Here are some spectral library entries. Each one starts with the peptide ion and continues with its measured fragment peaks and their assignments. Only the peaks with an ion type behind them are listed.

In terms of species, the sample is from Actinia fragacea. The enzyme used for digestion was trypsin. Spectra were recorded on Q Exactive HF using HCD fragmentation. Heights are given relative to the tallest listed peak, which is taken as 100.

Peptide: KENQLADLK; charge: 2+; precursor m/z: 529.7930
(101.107,8) "a(1)";(129.102,100) "y(1)-H2O";(130.086,30) "y(1)-NH3";(147.112,62) "y(1)";(187.070,7) "internal-AD";(240.133,13) "b(2)-H2O";(242.185,10) "y(2)-H2O";(243.108,11) "internal-NQ";(258.143,7) "b(2)";(260.195,83) "y(2)"
(356.190,6) "internal-NQL";(375.221,11) "y(3)";(446.258,11) "y(4)";(483.216,8) "b(4)-NH3";(521.280,15) "parent-NH3++";(559.343,8) "y(5)";(596.301,7) "b(5)-NH3";(684.365,6) "b(6)";(782.362,13) "b(7)-NH3";(799.389,55) "b(7)"
(801.443,23) "y(7)";(912.472,12) "b(8)";(930.483,28) "y(8)"
Estimated confidence: confident, 99%

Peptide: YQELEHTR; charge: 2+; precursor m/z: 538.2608
(101.071,3) "imm. Q";(110.071,36) "imm. H";(136.075,100) "imm. Y";(175.118,10) "y(1)";(258.107,4) "internal-QE";(275.101,10) "b(2)-NH3";(276.166,9) "y(2)";(292.128,22) "b(2)";(413.223,19) "y(3)";(421.170,7) "b(3)"
(447.723,14) "y(7)-H2O++";(448.217,16) "y(7)-NH3++";(542.266,18) "y(4)";(655.349,31) "y(5)";(766.378,10) "y(6)-H2O";(767.371,5) "y(6)-NH3";(784.390,68) "y(6)";(895.422,17) "y(7)-NH3";(912.450,12) "y(7)"
Estimated confidence: confident, 99%

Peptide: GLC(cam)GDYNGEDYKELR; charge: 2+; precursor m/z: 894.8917
(133.043,100) "imm. C(cam)";(136.076,22) "imm. Y";(143.118,40) "a(2)";(171.113,19) "b(2)";(175.119,40) "y(1)";(218.060,17) "internal-C(cam)G";(288.203,54) "y(2)";(331.144,27) "b(3)";(333.086,79) "internal-C(cam)GD";(417.245,30) "y(3)"
(485.181,10) "b(5)-H2O";(503.191,11) "b(5)";(545.340,21) "y(4)";(635.290,8) "y(10)-NH3++";(643.805,16) "y(10)++";(708.402,55) "y(5)";(729.826,20) "y(12)++";(800.835,10) "y(13)-H2O++";(801.332,34) "y(13)-NH3++";(809.844,70) "y(13)++"
(823.429,35) "y(6)";(866.387,9) "y(14)++";(886.386,17) "parent-NH3++";(952.467,15) "y(7)";(1009.493,70) "y(8)";(1106.518,17) "y(9)-NH3";(1123.536,81) "y(9)";(1269.567,8) "y(10)-NH3";(1286.599,64) "y(10)";(1401.626,25) "y(11)"
(1441.610,13) "y(12)-NH3";(1458.644,69) "y(12)";(1601.640,8) "y(13)-NH3";(1618.680,15) "y(13)"
Estimated confidence: probable, 90%

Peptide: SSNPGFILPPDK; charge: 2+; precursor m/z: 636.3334
(120.080,8) "imm. F";(129.102,5) "y(1)-H2O";(147.076,27) "a(2)";(147.112,6) "y(1)";(155.081,6) "internal-PG";(175.071,4) "b(2)";(202.081,5) "internal-SN";(302.148,9) "internal-PGF";(310.137,4) "internal-PPD";(359.190,12) "y(3)"
(415.231,11) "internal-PGFI";(438.233,8) "y(4)-H2O";(456.243,100) "y(4)";(492.279,18) "y(9)++";(528.315,9) "internal-PGFIL";(569.326,18) "y(5)";(682.410,8) "y(6)";(829.477,10) "y(7)";(886.496,14) "y(8)";(983.551,33) "y(9)"
Estimated confidence: confident, 99%